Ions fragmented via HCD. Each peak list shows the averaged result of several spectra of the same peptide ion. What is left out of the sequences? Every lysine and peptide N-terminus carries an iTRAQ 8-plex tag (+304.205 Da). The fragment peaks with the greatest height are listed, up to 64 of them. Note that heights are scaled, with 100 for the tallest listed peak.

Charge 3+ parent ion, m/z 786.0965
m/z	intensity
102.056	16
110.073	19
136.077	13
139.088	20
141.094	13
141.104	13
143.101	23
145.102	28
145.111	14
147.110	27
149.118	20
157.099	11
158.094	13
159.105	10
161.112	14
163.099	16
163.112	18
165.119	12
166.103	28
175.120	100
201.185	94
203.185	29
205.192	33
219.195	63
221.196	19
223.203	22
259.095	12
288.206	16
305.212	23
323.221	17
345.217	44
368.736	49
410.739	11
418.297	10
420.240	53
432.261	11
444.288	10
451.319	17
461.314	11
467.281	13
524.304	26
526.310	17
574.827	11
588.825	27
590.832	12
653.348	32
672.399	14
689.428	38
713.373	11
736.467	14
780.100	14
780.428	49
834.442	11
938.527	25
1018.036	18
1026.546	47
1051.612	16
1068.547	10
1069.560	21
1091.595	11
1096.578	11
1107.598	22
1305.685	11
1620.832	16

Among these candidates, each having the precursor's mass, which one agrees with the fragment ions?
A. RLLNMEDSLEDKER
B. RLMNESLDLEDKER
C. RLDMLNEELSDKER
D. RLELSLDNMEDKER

Selected: C, RLDMLNEELSDKER.

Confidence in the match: 99%
Fragment assignments: 175.12 [y(1)], 780.43 [parent-NH3+++], 368.74 [y(3)++], 345.22 [b(3)++], 689.43 [b(3)], 653.35 [b(8)++], 588.83 [b(7)++], 524.30 [b(6)++], 938.53 [y(5)], 305.21 [tag ion], 526.31 [y(6)++], 1620.83 [b(11)], 1051.61 [y(6)], 102.06 [immonium E], 672.40 [b(3)-NH3], 780.10 [parent-H2O+++], 736.47 [y(3)], 158.09 [y(1)-NH3], 467.28 [b(5)++], 259.10 [internal EE], 590.83 [y(7)++], 461.31 [b(1)], 834.44 [y(11)++], 410.74 [b(4)++], 1305.69 [b(8)], 1091.60 [b(13)++]